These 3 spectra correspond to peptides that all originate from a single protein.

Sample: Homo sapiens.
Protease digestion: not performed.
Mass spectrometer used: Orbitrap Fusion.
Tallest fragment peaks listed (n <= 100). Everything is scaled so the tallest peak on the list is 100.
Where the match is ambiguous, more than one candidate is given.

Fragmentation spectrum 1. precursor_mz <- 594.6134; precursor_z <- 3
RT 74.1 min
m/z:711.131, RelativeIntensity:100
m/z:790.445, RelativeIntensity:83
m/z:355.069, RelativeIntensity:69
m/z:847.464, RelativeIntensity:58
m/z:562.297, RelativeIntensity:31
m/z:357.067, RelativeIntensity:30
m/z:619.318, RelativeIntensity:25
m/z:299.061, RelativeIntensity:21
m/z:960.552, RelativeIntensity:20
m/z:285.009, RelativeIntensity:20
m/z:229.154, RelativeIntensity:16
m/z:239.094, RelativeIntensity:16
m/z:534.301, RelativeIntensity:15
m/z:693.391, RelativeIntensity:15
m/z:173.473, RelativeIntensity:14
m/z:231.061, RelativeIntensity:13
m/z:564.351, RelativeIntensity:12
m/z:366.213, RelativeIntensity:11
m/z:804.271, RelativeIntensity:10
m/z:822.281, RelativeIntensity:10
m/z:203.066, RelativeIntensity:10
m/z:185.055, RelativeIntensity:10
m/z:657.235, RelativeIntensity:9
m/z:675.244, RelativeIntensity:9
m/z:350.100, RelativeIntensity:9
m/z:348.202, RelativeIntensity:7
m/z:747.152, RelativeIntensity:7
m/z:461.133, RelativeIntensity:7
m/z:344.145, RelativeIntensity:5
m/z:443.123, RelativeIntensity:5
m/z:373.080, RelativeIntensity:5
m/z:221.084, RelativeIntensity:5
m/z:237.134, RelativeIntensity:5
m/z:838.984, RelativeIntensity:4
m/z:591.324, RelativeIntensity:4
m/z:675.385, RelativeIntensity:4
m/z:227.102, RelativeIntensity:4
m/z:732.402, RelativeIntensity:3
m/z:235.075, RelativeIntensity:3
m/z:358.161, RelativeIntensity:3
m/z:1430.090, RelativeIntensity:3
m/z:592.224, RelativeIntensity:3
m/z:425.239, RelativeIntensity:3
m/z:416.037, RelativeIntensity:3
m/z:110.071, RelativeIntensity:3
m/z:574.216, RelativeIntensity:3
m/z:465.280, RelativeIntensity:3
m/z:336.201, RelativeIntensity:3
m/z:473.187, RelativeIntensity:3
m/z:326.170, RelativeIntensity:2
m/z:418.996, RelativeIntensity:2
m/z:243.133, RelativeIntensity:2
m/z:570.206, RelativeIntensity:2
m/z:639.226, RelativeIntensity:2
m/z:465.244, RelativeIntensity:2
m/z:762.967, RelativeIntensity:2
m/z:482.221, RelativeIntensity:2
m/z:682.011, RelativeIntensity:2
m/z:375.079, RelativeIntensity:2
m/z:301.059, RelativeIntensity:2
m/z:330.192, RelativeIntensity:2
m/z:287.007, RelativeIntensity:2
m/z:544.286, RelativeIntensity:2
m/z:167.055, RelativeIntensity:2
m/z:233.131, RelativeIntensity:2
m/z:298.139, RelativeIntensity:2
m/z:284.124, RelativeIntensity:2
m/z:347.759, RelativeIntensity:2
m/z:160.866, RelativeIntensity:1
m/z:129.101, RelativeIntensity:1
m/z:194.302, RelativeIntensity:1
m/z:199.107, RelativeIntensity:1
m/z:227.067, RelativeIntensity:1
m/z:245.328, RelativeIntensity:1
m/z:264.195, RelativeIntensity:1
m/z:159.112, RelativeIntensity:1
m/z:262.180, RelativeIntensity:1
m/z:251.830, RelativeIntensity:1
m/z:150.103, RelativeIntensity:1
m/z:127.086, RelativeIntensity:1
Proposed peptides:
1) DDLEDSM(+15.99)IGPEVVHPL (prob. 99%)
Peaks accounted for: 110.071 (Imm-H), 203.066 (a2), 229.154 (y2), 231.061 (b2), 284.124 (internal GPE), 326.170 (internal PEV), 336.201 (internal VVH), 344.145 (b3), 348.202 (y3-H2O), 350.100 (internal DSM(+15.99)), 358.161 (internal DLE), 366.213 (y3), 425.239 (internal PEVV), 465.244 (internal EVVH), 465.280 (y4), 473.187 (b4), 562.297 (internal PEVVH), 564.351 (y5), 570.206 (b5-H2O), 657.235 (b6-H2O), 675.244 (b6), 675.385 (y6-H2O), 693.391 (y6), 790.445 (y7), 804.271 (b7-H2O), 822.281 (b7), 847.464 (y8), 960.552 (y9)

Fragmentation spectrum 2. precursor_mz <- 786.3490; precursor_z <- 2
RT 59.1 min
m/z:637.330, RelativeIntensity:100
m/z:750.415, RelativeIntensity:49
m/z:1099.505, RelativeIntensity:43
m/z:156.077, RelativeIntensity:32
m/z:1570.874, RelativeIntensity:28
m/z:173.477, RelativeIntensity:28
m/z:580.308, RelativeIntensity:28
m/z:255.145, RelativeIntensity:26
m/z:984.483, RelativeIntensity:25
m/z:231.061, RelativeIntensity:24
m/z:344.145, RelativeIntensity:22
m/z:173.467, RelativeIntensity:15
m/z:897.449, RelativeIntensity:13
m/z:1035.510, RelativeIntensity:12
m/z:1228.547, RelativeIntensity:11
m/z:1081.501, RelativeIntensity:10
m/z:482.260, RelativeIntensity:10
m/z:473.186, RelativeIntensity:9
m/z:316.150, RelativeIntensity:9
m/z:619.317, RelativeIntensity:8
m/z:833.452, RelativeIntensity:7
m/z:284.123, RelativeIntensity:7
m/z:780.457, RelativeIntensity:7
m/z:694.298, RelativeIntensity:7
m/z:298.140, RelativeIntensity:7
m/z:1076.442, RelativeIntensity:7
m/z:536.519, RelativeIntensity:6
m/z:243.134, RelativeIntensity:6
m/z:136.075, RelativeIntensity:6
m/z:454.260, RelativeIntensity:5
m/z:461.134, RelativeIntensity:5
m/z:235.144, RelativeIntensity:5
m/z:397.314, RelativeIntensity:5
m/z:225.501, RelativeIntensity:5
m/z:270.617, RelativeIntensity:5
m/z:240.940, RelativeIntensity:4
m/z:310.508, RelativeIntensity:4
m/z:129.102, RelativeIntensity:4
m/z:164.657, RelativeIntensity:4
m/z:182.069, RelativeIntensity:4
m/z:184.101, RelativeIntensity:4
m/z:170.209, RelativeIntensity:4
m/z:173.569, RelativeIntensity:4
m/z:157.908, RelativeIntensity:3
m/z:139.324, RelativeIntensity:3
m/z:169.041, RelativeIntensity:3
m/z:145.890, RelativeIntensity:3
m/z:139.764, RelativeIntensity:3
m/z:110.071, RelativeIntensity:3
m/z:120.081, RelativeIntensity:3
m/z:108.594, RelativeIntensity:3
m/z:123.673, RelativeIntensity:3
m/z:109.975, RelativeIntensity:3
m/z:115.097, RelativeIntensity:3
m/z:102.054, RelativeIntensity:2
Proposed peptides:
1) DDLEDSM(+15.99)IGPEVVH (prob. 99%)
Peaks accounted for: 102.054 (Imm-E), 110.071 (Imm-H), 156.077 (y1), 231.061 (b2), 243.134 (internal LE), 255.145 (y2), 284.123 (internal GPE), 316.150 (a3), 344.145 (b3), 473.186 (b4), 580.308 (y5), 619.317 (y6-H2O), 637.330 (y6), 750.415 (y7), 833.452 (y8-CH4SO), 897.449 (y8), 984.483 (y9), 1035.510 (y10-CH4SO), 1081.501 (y10-H2O), 1099.505 (y10), 1228.547 (y11)

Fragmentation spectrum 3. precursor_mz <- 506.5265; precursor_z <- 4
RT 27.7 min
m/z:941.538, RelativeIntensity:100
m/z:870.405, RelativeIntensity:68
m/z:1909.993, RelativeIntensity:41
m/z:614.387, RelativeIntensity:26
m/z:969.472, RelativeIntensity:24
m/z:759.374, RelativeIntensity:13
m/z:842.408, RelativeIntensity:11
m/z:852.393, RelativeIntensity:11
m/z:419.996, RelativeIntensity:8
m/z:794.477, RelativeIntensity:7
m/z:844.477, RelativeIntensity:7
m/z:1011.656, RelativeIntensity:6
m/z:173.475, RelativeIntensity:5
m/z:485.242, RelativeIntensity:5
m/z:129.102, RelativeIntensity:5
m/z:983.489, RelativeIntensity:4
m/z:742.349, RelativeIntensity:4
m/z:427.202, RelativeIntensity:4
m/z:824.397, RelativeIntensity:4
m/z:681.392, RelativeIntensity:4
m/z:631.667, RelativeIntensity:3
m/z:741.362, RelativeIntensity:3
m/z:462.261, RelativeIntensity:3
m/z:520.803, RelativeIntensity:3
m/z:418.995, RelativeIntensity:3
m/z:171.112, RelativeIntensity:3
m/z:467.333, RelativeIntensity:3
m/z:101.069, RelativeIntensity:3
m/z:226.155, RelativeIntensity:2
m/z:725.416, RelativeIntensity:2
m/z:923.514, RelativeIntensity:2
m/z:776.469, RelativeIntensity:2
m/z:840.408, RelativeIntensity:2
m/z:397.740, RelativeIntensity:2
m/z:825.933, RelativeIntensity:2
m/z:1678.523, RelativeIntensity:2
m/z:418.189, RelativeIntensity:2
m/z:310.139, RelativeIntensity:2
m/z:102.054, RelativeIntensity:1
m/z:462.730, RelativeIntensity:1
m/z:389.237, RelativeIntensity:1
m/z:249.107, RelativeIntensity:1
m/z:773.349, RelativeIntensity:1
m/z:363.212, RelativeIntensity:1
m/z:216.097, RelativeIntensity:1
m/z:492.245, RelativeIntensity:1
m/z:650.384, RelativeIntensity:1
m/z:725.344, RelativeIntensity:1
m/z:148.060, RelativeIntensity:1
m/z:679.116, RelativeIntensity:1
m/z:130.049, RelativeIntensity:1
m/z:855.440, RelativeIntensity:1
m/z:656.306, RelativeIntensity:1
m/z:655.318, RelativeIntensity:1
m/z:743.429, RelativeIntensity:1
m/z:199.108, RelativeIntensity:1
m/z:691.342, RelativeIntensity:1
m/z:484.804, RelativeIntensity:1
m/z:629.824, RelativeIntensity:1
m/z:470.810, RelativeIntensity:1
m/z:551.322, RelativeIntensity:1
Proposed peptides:
1) IPERAGSGSQVPTEPKKLE (prob. 99%)
Peaks accounted for: 101.069 (Imm-Q), 102.054 (Imm-E), 130.049 (y1-H2O), 148.060 (y1), 171.112 (internal PT-CO), 199.108 (internal PT), 216.097 (internal SQ), 226.155 (internal PK), 363.212 (y6-H2O++), 389.237 (y3), 462.261 (y8-H2O++), 467.333 (internal PKKL), 492.245 (b10++), 520.803 (y9++), 614.387 (y5), 681.392 (internal PTEPKK), 725.416 (y6-H2O), 743.429 (y6), 844.477 (y7), 855.440 (b9), 923.514 (y8-H2O), 941.538 (y8), 983.489 (b10), 1909.993 (y18)

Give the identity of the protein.
Syndecan-4 (SDC4, P31431).

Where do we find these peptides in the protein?
DDLEDSMIGPEVVH (67-80), DDLEDSMIGPEVVHPL (67-82), IPERAGSGSQVPTEPKKLE (89-107).

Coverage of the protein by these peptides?
Coverage = 35/198 residues = 18%.